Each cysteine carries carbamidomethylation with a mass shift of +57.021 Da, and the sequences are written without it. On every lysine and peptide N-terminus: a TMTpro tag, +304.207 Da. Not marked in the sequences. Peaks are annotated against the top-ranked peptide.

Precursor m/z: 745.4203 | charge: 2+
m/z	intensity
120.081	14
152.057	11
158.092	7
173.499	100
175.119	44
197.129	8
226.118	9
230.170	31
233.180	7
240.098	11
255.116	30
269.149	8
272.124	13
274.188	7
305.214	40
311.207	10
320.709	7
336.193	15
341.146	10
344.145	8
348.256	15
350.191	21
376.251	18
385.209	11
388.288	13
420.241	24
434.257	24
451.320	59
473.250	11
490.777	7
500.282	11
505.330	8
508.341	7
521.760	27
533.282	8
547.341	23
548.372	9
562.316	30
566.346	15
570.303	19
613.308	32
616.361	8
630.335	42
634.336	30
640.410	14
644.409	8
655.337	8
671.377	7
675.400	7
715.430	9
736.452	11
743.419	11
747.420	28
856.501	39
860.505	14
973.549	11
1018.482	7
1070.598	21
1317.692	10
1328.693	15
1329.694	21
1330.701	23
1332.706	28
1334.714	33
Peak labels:
y1 +R 175.12
y4 +PFN 533.28
y5 +P 630.34
y6 +I 743.42
y7 +L 856.50
y9 +VD 1070.60
b1 +D 420.24
b3 +VD 634.34
b4 +L 747.42
b5 +I 860.51
y1-NH3 158.09
y5-NH3 613.31
imm(F) 120.08
whole tag 305.21
Peptide matches:
#1 DVDLIPPFNR (confidence 0.99)
Modified residues: only the fixed ones
Formula: C62[13C]7H109N15[15N]2O19
Bond coverage: 6 of 9
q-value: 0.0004
Protein: E3 ubiquitin-protein ligase HERC2 (Herc2, A0A0G2JUC9)
Taxon: Rattus norvegicus
Neutral mass: 1488.826 Da
Order not shown by the fragments: V2-D3, P7-N9

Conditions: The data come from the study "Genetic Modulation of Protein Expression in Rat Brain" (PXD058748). Sample organism: Rattus norvegicus. The sample: material: whole brain. The peptides result from digestion with trypsin. The peptide ions were fragmented by HCD; the mass spectrometer was Orbitrap Fusion.